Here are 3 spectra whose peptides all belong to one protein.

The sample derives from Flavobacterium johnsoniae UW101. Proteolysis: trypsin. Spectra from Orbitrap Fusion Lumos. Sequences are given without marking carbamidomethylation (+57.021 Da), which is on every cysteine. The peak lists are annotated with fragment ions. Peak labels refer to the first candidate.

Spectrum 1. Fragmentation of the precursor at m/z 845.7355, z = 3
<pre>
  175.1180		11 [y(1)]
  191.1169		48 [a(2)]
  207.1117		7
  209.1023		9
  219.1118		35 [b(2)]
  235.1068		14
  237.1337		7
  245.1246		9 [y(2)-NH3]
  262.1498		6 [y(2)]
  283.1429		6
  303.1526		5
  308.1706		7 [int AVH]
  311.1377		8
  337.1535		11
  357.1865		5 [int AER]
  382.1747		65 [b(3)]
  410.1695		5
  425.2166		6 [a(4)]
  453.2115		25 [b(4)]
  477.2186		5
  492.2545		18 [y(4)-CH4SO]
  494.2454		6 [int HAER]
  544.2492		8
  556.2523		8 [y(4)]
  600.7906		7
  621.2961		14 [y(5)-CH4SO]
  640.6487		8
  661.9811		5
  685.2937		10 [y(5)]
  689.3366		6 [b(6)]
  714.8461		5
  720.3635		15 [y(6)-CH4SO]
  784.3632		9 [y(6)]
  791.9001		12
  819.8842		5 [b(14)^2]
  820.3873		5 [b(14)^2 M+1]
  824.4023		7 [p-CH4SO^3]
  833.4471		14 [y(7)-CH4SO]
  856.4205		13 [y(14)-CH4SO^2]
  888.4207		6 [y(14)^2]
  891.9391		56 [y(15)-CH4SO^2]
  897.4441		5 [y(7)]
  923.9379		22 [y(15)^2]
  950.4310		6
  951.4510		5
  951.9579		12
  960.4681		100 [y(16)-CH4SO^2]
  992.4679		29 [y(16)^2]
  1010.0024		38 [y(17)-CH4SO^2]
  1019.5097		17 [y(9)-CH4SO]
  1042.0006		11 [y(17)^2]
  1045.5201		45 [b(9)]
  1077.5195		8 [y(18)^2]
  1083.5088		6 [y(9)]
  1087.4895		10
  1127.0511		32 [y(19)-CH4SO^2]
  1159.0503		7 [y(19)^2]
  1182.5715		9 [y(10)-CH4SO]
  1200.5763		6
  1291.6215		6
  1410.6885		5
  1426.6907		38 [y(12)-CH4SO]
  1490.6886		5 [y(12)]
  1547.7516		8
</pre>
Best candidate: AFYAVHAERPFYGELVEFM(+15.99)SR, probability 0.99

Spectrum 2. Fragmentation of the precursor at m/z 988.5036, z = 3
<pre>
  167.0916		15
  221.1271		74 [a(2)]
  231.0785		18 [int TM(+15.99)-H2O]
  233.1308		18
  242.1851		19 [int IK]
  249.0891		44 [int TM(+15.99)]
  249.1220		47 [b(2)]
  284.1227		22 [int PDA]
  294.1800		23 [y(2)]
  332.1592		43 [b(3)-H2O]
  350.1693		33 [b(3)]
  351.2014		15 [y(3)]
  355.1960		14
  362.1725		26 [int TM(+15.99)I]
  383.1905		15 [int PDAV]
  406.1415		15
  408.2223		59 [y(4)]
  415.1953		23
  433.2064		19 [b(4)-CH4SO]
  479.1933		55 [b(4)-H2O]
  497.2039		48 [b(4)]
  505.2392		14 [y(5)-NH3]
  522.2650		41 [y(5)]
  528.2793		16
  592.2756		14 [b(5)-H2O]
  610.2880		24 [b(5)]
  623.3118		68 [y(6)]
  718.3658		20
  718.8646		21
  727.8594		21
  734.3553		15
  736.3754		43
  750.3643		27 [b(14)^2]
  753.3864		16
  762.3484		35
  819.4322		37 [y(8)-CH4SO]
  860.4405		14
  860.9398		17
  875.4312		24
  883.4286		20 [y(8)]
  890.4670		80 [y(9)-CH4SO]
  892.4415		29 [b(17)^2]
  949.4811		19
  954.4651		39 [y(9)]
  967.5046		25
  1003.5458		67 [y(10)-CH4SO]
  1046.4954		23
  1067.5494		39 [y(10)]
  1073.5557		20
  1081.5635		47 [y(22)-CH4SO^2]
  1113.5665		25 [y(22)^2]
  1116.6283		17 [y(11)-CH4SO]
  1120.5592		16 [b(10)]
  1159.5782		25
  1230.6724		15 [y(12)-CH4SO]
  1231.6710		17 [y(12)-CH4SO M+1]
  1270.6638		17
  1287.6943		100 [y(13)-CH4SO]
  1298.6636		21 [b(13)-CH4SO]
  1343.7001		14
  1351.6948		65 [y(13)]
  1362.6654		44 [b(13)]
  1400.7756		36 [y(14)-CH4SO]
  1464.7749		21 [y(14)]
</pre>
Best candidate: TFTM(+15.99)IKPDAVANGHIGNILAM(+15.99)ITNGGFK, probability 0.99

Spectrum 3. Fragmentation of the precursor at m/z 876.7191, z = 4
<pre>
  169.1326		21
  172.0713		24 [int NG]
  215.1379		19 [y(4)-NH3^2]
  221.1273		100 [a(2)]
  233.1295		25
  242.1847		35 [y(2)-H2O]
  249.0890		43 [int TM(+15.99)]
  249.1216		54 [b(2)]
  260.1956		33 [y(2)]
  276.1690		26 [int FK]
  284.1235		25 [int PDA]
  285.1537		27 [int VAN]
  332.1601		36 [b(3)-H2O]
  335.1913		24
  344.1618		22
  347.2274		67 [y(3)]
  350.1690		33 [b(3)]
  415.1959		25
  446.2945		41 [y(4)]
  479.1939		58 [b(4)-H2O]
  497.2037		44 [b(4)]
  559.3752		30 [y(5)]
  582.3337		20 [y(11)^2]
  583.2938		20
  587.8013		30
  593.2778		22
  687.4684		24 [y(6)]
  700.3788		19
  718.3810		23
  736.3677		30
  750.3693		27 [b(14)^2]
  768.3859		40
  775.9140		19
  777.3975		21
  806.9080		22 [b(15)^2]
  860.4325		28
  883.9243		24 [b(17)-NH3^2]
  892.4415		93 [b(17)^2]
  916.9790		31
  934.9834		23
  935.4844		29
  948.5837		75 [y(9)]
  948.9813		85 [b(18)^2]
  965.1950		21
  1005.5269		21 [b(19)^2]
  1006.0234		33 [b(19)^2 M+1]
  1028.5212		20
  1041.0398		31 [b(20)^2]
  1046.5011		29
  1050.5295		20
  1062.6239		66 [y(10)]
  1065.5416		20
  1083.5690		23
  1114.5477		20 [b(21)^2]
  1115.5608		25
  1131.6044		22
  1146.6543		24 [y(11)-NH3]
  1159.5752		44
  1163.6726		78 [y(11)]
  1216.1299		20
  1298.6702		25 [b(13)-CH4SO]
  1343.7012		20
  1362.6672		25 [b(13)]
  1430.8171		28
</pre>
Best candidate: TFTM(+15.99)IKPDAVANGHIGNILAM(+15.99)ITNGGFKIVSLK, probability 0.99

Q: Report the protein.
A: Nucleoside diphosphate kinase (ndk, A5F9Z6).

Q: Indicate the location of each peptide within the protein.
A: TFTMIKPDAVANGHIGNILAMITNGGFK (6-33), TFTMIKPDAVANGHIGNILAMITNGGFKIVSLK (6-38), AFYAVHAERPFYGELVEFMSR (49-69).

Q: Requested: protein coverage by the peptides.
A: 54 of 139 residues (39%).